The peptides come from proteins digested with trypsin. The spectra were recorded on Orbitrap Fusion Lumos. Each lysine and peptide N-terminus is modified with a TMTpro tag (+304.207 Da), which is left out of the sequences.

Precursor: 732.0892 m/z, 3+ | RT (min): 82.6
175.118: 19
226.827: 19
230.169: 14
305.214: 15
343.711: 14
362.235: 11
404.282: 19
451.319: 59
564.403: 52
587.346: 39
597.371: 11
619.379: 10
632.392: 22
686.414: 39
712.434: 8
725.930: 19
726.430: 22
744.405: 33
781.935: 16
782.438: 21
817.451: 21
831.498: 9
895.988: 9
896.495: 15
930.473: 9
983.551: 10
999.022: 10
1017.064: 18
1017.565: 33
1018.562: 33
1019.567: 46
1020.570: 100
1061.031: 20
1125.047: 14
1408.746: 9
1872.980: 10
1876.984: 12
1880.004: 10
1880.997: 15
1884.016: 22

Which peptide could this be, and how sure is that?
VLDKEAWPLMVER
Estimated probability: 99%

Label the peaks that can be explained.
[(744.405, "y6"), (632.392, "b3"), (726.430, "b7^2 iso1"), (782.438, "y10^2 iso1"), (404.282, "b1"), (175.118, "y1"), (725.930, "b7^2"), (781.935, "y10^2"), (896.495, "y12^2 iso1"), (305.214, "whole tag"), (597.371, "b5^2"), (895.988, "y12^2")]

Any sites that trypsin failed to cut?
It contains 1, located after K4.